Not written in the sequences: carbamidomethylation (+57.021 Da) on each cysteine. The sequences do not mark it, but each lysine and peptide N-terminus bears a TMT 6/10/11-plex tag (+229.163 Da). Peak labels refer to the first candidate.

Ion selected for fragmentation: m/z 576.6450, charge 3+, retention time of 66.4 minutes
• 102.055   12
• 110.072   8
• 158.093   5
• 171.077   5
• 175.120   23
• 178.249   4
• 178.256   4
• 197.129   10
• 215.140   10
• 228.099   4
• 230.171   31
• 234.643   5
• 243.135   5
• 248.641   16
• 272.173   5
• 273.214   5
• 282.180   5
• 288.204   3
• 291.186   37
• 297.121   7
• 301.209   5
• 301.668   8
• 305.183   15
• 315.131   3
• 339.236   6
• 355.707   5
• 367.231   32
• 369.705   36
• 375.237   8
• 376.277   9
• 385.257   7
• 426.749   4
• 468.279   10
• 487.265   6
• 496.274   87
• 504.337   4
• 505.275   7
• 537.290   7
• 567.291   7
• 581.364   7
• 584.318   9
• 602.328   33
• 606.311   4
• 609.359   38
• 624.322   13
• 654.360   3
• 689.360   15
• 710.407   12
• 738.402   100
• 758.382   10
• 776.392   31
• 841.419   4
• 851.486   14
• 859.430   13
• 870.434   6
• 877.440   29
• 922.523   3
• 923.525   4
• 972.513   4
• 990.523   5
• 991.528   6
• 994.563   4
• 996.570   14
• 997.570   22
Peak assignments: {"175.120": "y1+ +R", "288.204": "y2+ +L", "375.237": "y3+ +S", "602.328": "y5+ +P[Oxidation]N", "301.668": "y5++", "689.360": "y6+ +S", "776.392": "y7+ +S", "877.440": "y8+ +T", "990.523": "y9+ +I", "367.231": "b1+ +H", "496.274": "b2+ +E", "248.641": "b2++", "609.359": "b3+ +I", "305.183": "b3++", "738.402": "b4+ +E", "369.705": "b4++", "851.486": "b5+ +I", "158.093": "y1-NH3+", "584.318": "y5-H2O+", "758.382": "y7-H2O+", "859.430": "y8-H2O+", "972.513": "y9-H2O+", "339.236": "a1+", "468.279": "a2+", "581.364": "a3+", "710.407": "a4+", "197.129": "internal IT-H2O", "215.140": "internal IT", "228.099": "internal P[Oxidation]N", "243.135": "internal EI", "297.121": "internal SP[Oxidation]N-H2O", "315.131": "internal SP[Oxidation]N", "102.055": "immonium E", "110.072": "immonium H", "230.171": "tag ion", "991.528": "y9+ isotope"}
Peptide call: HEIEITSSP[Oxidation]NSLR [possible, 45%]
Precursor neutral mass: 1726.913 Da

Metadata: The sample was sourced from Desulfitobacterium hafniense DCB-2. Sample conditions: strain: DCB-2; material: cells; extract: OFF-Gel peptide fraction; fraction: 05. Proteins were subjected to digestion with trypsin. The mass spectrometer used was Orbitrap Fusion Lumos, with HCD as the fragmentation method.